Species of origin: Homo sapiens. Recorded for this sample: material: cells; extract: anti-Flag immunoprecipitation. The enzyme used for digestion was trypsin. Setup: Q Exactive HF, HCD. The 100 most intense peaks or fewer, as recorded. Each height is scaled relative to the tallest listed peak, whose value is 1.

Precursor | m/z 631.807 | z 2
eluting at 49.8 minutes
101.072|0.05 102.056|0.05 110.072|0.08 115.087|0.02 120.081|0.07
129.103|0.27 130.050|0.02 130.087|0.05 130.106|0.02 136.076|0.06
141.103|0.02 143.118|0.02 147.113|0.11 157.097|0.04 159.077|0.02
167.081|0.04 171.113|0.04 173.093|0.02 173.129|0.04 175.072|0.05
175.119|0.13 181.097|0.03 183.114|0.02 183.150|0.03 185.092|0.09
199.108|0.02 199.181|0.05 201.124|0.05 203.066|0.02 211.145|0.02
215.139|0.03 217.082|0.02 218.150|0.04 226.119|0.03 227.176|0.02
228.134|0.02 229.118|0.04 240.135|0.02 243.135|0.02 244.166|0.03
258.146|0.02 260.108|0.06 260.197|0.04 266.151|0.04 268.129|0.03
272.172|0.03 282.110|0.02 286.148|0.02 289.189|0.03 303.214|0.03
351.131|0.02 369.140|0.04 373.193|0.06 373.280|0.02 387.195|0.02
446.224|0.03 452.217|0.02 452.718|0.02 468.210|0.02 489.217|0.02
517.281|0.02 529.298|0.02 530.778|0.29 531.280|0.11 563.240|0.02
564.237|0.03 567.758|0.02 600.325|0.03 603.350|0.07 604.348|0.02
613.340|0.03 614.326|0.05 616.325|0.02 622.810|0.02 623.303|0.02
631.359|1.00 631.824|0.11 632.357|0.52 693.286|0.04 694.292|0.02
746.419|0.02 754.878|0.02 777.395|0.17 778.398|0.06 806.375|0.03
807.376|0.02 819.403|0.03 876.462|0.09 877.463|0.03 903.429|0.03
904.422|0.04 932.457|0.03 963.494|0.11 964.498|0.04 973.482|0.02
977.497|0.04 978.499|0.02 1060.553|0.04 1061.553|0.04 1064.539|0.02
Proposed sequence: DSPSVC[+71.0371]SNLAAK (90%)
Calculated monoisotopic mass: 1261.5973 Da
Backbone bonds with an ion: 8 of 11
Protein's organism: Homo sapiens
Neutral mass: 1261.599 Da
Order not fixed by the main ion series: D1-S2, S7-L9
Fragment ions:
- y1-18, 129.10
- y1-17, 130.09
- y1-18+i, 130.11
- y1, 147.11
- a2, 175.07
- y2-17, 201.12
- b2, 203.07
- y2, 218.15
- b3-18, 282.11
- y3, 289.19
- b4-18, 369.14
- b5-18, 468.21
- internal C[+71.0371]SNL, 489.22
- y10^2, 530.78
- y10^2+i, 531.28
- y6, 603.35
- y6+i, 604.35
- y7, 777.40
- y7+i, 778.40
- y8, 876.46
- y8+i, 877.46
- y9, 963.49
- y9+i, 964.50
- y10, 1060.55
- y10+i, 1061.55